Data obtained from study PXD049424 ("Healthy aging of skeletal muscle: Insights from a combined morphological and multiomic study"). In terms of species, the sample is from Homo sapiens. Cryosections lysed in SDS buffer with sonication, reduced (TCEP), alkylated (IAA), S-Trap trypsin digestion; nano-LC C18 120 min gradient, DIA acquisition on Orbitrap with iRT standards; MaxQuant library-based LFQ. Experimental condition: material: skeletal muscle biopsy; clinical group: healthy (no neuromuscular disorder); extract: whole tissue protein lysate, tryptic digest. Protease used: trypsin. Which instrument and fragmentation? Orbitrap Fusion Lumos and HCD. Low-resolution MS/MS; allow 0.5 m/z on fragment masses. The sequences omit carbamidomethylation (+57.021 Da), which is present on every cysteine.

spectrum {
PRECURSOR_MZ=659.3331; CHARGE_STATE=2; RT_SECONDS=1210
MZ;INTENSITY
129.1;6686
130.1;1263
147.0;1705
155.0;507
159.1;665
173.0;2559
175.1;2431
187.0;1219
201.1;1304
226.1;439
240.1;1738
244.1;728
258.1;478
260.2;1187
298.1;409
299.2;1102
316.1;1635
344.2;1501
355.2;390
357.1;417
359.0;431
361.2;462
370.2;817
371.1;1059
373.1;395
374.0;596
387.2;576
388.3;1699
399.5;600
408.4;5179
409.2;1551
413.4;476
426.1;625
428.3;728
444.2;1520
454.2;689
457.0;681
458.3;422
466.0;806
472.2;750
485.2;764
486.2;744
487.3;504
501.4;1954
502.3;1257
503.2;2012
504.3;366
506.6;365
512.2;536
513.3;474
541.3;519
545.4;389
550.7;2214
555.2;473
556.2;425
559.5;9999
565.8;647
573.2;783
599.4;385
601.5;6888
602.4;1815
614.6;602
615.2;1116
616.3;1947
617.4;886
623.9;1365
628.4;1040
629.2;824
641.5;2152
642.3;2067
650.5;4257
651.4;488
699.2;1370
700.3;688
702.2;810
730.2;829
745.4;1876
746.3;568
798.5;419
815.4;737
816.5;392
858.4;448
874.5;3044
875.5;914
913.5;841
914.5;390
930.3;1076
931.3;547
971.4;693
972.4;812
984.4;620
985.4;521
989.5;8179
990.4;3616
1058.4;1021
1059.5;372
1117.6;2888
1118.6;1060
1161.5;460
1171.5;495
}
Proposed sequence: AEKDEEIDQLK
Match confidence: tentative, 50%
Also possible: AEKDEELDQLK - tentative, 50%
Observed mass: 1316.652 Da
Explained peaks under the best match: y1 at 147.0; y2 at 260.2; y3 at 388.3; y4 at 503.2; y5 at 616.3; y6 at 745.4; y7 at 874.5; y8 at 989.5; y9 at 1117.6; y9++ at 559.5; y10++ at 623.9; b2 at 201.1; b4 at 444.2; b5 at 573.2; b6 at 702.2; b7 at 815.4; b7++ at 408.4; b8 at 930.3; b9 at 1058.4; b10 at 1171.5; y1-H2O at 129.1; y3-H2O at 370.2; y3-NH3 at 371.1; y4-H2O at 485.2; y5-NH3 at 599.4; y8-H2O at 971.4; y8-NH3 at 972.4; b4-H2O at 426.1; b5-H2O at 555.2; a2 at 173.0; precursor-H2O++ at 650.5; y4 iso1 at 504.3; y5 iso1 at 617.4; y6 iso1 at 746.3; b7 iso1 at 816.5; y7 iso1 at 875.5; b8 iso1 at 931.3; y8 iso1 at 990.4; b9 iso1 at 1059.5; y9 iso1 at 1118.6